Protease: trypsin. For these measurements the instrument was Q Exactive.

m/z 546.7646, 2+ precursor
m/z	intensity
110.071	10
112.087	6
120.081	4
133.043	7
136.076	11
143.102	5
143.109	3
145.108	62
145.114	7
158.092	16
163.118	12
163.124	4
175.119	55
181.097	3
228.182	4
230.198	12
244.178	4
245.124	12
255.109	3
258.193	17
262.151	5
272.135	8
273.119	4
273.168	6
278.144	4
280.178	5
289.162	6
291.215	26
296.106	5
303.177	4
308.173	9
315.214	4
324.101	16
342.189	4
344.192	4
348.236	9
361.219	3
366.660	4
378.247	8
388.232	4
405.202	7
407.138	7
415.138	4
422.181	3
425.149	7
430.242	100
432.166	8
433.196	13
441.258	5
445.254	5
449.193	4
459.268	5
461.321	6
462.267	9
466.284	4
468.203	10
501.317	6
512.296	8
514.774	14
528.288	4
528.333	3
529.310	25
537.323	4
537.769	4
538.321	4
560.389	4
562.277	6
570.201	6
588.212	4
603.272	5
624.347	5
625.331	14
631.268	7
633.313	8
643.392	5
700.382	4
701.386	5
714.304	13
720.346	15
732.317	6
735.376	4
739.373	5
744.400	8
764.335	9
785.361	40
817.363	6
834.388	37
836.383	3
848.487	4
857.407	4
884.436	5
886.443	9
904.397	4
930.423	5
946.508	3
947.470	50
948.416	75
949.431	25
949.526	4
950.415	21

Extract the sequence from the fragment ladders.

Given a precursor m/z of 546.7646 and a charge of 2+, the neutral mass equals 1091.515 Da.

y series read C-terminus first; origin at water plus a proton (19.018):
y1 175.119: +156.101 = R
y2 262.151: +87.032 = S
y3 361.219: +99.068 = V
y4 462.267: +101.048 = T
y5 625.331: +163.064 = Y
y6 785.361: +160.030 = C(+57.02)
Remaining mass between the last y ion and MH+: 307.16 = Y with the terminal +144.10

b ladder, read from the N-terminal end, beginning with a proton (1.007):
b1 308.173: +307.166 = Y with the terminal +144.10
b2 468.203: +160.030 = C(+57.02)
b3 631.268: +163.065 = Y
b4 732.317: +101.049 = T
From: last b ion; to: whole peptide (MH+ - H2O); difference: 342.19 = a gap, perhaps R + W

The peptide matched here is [iTRAQ4plex]-YC[Carbamidomethyl]YTVSR; its mass is calculated as 1091.519 Da.

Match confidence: 0.99
Ions assigned: intact tag (145.108) | y1 (175.119) | y6 (785.361) | y1-17 (158.092) | y5 (625.331) | b4-18 (714.304) | y2-17 (245.124) | immonium Y (136.076) | b2 (468.203) | y4 (462.267) | b1 (308.173) | immonium C(cam) (133.043) | int C[Carbamidomethyl]YT-18 (407.138) | b3 (631.268) | int C[Carbamidomethyl]YT (425.149) | b4 (732.317) | immonium R-17 (112.087) | a1 (280.178) | y2 (262.151) | a3 (603.272) | y3-17 (344.192) | y3 (361.219)